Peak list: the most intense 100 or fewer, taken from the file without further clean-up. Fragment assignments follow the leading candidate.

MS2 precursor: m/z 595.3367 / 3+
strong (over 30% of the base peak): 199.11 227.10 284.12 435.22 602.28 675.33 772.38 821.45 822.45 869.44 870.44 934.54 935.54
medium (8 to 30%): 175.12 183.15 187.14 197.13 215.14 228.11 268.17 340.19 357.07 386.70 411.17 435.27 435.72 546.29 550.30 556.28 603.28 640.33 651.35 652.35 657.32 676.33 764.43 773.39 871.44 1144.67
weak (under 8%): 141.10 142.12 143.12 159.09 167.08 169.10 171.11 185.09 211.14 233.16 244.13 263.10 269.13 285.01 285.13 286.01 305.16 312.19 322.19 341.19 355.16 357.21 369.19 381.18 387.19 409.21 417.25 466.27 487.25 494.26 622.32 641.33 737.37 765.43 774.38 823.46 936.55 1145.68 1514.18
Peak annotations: y1+ 175.12 | y2+ 322.19 | y3+ 435.27 | y4+ 550.30 | y5+ 651.35 | y6+ 764.43 | y7+ 821.45 | y8+ 934.54 | y10+ 1144.67 | b2+ 215.14 | b4+ 357.21 | b7+ 640.33 | y2-NH3+ 305.16 | b2-H2O+ 197.13 | b3-H2O+ 268.17 | b7-H2O+ 622.32 | a2+ 187.14 | int(TAA) 244.13 | int(PAD) 284.12 | int(APAD) 355.16 | int(PADP) 381.18 | int(PADPI) 494.26 | int(PAD) M+1 285.13 | b7+ M+1 641.33 | y5+ M+1 652.35 | y6+ M+1 765.43 | y7+ M+1 822.45 | y7+ M+2 823.46 | y8+ M+1 935.54 | y8+ M+2 936.55 | y10+ M+1 1145.68
Matches:
- ITAAPADPILGLTDIFR, 99%
Modified residues: none
Elemental formula: C82H134N20O24
Precursor mass error: +0.2 ppm
Matched intensity: 39%
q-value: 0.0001
Neutral mass: 1782.988 Da
Order not shown by the fragments: I1-T2, P5-D7, P8-I9

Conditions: Digestion: trypsin. Instrument used: Q Exactive HF. Fragmentation used: HCD.